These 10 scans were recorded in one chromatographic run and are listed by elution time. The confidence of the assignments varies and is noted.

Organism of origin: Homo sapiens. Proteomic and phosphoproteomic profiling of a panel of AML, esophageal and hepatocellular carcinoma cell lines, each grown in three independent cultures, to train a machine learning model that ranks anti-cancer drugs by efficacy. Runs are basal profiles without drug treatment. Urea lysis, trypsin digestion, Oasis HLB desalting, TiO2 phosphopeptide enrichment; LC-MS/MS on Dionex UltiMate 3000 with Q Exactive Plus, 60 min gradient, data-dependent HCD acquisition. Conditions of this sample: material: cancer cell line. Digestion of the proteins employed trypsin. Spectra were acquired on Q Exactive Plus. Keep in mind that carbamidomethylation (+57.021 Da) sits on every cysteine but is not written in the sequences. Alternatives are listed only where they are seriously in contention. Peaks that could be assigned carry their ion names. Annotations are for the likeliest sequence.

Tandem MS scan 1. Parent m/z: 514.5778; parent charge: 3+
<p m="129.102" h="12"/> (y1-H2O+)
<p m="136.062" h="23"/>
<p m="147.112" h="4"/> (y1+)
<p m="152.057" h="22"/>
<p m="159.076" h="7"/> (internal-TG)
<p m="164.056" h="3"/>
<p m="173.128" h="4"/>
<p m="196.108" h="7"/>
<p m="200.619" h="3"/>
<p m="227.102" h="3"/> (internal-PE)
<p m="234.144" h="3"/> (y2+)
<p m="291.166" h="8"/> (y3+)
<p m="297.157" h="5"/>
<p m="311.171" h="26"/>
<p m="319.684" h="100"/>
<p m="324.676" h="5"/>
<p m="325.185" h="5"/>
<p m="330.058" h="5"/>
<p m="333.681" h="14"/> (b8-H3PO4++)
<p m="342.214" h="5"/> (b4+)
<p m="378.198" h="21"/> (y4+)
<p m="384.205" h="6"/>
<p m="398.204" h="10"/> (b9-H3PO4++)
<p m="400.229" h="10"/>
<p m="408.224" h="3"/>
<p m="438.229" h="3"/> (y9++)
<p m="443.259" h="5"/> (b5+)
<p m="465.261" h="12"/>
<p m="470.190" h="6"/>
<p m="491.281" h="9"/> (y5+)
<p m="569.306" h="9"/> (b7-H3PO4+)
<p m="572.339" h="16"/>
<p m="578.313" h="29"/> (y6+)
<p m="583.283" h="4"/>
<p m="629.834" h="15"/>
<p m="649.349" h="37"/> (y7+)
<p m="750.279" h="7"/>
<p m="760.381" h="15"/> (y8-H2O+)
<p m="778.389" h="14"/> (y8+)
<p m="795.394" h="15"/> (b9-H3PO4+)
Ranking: {"KGGVTGS[Phospho]PEASISGSK": "98%"}
Mass error: -1.2 ppm | Explained intensity: 44% | Bonds covered: 11 of 15 | Protein: Neuroblast differentiation-associated protein AHNAK (AHNAK, Q09666) | Protein's organism: Homo sapiens | Order not fixed by the main ion series: K1-V4, G6-S7

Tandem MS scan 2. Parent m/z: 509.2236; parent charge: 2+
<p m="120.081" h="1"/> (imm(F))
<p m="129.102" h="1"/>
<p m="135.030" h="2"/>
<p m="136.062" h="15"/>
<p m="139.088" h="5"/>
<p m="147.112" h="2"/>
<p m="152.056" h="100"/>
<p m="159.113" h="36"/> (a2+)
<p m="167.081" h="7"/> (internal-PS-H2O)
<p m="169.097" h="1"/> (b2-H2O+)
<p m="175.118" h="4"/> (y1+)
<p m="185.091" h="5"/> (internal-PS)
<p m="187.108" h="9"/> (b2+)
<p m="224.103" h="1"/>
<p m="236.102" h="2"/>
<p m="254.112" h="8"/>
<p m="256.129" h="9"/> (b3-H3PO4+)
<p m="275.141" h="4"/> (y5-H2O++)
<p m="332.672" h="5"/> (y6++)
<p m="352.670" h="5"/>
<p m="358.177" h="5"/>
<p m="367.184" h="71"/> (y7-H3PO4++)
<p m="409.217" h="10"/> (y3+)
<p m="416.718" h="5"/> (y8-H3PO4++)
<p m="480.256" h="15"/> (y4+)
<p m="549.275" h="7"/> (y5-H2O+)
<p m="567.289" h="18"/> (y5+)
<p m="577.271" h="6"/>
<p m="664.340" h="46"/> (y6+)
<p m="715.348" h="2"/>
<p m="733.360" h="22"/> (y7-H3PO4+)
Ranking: {"SVS[Phospho]PSASFR": "99%"}
Mass error: -0.2 ppm | Explained intensity: 64% | Bonds covered: 6 of 8 | Protein: Transducin-like enhancer protein 4 (TLE4, Q04727) | Protein's organism: Homo sapiens | Order not fixed by the main ion series: S1-V2, S7-F8

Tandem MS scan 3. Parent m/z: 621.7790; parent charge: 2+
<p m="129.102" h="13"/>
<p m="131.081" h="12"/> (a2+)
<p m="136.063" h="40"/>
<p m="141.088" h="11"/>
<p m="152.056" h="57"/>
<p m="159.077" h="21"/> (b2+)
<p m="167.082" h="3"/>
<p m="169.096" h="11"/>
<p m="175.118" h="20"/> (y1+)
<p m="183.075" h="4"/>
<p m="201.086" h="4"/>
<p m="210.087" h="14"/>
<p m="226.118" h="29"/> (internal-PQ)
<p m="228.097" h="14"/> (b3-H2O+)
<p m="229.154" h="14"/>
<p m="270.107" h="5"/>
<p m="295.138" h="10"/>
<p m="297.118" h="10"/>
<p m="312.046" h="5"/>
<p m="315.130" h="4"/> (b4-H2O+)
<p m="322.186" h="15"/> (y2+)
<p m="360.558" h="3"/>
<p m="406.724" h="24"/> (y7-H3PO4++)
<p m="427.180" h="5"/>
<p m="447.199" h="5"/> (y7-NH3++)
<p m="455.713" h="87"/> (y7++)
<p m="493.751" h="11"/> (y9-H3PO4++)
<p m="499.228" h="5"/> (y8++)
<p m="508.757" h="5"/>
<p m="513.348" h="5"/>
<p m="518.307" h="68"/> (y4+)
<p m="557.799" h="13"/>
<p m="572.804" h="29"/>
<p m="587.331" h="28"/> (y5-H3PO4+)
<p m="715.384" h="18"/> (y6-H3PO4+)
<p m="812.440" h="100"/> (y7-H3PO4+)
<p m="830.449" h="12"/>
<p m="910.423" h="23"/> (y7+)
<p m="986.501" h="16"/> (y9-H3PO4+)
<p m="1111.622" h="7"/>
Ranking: {"GTSSPQS[Phospho]PVFR": "99%"}
Mass error: -0.6 ppm | Explained intensity: 64% | Bonds covered: 6 of 10 | Protein: Actin filament-associated protein 1 (AFAP1, Q8N556) | Protein's organism: Homo sapiens | Order not fixed by the main ion series: G1-T2, P5-S7, P8-V9

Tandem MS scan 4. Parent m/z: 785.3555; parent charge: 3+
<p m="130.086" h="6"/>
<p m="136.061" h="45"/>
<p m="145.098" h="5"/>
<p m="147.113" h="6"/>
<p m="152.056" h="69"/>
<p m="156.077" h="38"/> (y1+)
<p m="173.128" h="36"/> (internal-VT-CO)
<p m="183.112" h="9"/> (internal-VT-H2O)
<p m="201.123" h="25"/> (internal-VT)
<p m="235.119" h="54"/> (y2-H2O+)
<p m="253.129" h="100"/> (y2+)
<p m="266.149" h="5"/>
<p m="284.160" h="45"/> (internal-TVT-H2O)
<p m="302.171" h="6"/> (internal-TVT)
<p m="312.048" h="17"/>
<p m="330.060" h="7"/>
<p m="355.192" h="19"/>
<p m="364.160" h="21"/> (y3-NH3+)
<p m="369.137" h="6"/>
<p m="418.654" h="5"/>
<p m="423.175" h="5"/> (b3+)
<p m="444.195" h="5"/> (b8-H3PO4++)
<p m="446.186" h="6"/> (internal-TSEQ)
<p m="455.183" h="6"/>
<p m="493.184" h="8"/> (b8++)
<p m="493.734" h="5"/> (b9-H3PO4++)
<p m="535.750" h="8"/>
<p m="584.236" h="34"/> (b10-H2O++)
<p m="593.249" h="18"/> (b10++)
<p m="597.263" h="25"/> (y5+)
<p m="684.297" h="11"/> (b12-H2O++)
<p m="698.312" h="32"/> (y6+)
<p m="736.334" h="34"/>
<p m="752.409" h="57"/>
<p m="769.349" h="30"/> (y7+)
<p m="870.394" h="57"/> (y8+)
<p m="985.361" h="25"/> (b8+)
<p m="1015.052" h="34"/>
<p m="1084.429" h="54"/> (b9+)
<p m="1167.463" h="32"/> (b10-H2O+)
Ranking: {"VRS[Phospho]PSSCMVTVTVTATSEQPH": "75%", "VRSPSS[Phospho]CMVTVTVTATSEQPH": "10%", "VRSPS[Phospho]SCMVTVTVTATSEQPH": "10%"}
Protein: Zinc finger protein 185 (ZNF185, O15231) | Protein's organism: Homo sapiens

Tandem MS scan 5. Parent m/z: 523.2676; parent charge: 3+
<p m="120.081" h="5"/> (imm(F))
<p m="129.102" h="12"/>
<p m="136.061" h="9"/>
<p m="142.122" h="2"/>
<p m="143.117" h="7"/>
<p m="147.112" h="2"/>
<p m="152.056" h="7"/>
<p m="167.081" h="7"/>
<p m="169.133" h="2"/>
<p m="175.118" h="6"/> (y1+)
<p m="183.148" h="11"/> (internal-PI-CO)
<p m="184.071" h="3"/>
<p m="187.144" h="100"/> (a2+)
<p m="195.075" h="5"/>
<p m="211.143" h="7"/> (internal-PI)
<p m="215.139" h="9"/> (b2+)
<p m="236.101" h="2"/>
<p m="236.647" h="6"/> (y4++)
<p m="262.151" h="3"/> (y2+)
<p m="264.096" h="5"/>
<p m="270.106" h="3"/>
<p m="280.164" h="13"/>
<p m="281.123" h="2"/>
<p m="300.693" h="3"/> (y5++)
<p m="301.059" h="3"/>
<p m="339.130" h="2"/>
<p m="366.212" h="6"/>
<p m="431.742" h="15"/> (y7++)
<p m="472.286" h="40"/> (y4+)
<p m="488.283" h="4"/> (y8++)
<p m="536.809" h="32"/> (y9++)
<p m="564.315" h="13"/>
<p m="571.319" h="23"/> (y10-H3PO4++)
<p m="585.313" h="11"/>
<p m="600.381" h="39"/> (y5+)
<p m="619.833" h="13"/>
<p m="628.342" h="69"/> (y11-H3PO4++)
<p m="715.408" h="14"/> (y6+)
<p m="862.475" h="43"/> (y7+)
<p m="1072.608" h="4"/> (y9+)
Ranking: {"TLNS[Phospho]PIFDKPLSR": "99%"}
Mass error: +0.2 ppm | Explained intensity: 77% | Bonds covered: 9 of 12 | Protein: Cyclin-dependent kinase 16 (CDK16, Q00536) | Protein's organism: Homo sapiens | Order not fixed by the main ion series: T1-L2, N3-S4, P10-L11

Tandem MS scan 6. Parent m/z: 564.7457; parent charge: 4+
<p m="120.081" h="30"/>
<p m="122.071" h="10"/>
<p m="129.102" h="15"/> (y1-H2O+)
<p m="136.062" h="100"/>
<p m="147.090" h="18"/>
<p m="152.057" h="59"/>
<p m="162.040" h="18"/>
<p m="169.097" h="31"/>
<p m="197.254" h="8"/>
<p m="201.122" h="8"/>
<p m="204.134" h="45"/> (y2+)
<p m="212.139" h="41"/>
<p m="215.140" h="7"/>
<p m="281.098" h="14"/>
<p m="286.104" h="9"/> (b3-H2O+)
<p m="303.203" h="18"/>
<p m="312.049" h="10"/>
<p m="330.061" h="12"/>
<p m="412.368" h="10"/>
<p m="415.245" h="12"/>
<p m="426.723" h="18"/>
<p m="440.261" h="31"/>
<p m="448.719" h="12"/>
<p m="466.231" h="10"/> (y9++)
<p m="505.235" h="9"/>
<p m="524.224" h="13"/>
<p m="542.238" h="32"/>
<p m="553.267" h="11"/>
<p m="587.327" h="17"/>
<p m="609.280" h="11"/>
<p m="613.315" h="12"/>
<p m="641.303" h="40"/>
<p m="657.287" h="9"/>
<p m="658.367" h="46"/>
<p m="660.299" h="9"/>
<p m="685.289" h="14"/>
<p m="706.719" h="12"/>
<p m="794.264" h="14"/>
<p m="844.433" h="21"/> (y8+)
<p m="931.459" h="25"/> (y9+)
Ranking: {"TSDAPYDSADDWSEHISSSGK with an M+1 precursor": "50%", "another sequence or form": "50%"}

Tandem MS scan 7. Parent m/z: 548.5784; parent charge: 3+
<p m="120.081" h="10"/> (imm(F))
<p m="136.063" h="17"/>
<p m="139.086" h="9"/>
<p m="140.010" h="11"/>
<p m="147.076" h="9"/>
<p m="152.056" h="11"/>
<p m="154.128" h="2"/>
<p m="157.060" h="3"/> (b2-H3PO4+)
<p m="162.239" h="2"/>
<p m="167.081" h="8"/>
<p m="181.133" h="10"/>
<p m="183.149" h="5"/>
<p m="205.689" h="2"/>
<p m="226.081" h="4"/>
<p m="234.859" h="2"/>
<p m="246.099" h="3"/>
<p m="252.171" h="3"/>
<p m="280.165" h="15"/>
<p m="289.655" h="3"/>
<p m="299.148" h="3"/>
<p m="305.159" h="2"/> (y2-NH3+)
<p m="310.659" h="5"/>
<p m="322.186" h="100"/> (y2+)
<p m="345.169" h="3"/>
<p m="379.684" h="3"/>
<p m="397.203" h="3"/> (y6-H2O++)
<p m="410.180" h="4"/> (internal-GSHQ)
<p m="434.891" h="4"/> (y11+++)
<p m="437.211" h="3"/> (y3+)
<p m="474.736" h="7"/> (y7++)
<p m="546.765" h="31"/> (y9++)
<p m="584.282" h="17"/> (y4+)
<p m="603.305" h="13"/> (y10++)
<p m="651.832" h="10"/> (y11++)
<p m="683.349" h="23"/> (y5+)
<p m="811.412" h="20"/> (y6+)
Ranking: {"SS[Phospho]SPLGSHQVFDFR": "40%", "SSS[Phospho]PLGSHQVFDFR": "35%", "S[Phospho]SSPLGSHQVFDFR": "25%"}
Protein: Protein TANC2 (TANC2, Q9HCD6) | Protein's organism: Homo sapiens

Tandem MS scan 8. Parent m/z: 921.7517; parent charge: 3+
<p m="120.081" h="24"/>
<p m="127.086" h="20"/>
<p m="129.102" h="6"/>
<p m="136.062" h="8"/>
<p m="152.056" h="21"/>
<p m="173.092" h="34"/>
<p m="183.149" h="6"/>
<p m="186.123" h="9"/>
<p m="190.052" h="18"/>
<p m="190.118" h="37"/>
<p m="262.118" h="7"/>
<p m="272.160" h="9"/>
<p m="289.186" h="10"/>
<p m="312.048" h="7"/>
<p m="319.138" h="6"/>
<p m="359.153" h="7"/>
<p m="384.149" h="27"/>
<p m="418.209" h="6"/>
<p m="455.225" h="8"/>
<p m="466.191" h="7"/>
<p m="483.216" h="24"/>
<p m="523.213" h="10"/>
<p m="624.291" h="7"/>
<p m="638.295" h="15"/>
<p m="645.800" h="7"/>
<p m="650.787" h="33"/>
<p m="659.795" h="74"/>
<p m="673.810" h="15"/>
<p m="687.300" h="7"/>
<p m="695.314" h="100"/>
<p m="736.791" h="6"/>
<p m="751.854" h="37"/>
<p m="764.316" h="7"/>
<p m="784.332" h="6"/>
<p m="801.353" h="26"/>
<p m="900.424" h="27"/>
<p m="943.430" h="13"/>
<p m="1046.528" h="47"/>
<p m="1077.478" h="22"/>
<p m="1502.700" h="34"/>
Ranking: no peptide assigned

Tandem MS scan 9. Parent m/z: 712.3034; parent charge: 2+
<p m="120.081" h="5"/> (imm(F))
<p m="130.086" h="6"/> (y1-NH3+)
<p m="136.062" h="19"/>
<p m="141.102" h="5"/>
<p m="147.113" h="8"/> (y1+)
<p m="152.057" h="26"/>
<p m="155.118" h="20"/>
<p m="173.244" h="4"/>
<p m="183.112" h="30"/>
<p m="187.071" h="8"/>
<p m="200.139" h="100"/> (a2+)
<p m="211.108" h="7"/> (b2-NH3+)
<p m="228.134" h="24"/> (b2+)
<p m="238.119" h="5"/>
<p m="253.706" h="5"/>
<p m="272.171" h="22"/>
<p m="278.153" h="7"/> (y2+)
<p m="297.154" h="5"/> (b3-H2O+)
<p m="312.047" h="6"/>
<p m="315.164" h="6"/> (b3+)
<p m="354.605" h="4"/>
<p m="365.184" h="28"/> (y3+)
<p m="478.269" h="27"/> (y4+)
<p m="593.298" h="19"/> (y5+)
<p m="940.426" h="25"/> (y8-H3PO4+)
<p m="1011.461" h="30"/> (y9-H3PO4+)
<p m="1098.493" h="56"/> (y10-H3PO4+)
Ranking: {"NLSAS[Phospho]MFDLSMK": "99%"}
Mass error: -0.1 ppm | Explained intensity: 70% | Bonds covered: 7 of 11 | Protein: Rab11 family-interacting protein 5 (RAB11FIP5, Q9BXF6) | Protein's organism: Homo sapiens | Order not fixed by the main ion series: N1-L2, A4-F7

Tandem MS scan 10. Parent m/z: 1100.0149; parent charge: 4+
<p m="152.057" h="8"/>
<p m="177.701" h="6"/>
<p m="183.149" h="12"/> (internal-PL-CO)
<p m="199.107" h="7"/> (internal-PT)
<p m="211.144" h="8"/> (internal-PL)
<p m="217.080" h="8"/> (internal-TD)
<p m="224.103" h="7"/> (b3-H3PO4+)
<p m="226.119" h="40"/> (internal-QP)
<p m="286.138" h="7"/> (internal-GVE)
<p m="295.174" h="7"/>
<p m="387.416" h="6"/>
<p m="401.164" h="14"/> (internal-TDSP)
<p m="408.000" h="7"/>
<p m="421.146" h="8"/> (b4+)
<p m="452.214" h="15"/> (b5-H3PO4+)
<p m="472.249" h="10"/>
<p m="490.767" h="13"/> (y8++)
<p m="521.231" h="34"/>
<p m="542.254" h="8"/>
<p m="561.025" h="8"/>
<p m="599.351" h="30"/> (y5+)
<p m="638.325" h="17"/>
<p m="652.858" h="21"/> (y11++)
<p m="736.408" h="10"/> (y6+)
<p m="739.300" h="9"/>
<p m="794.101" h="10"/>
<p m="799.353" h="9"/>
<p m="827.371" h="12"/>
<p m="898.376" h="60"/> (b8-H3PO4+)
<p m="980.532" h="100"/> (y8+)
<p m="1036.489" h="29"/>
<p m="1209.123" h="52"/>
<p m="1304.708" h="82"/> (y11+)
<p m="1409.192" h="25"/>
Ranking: {"S[Phospho]PGVEWEMPLATDSPTSDPTEVVNGISSQPQVPFHPNLQK with an M+1 precursor": "55%", "another sequence or form": "45%"}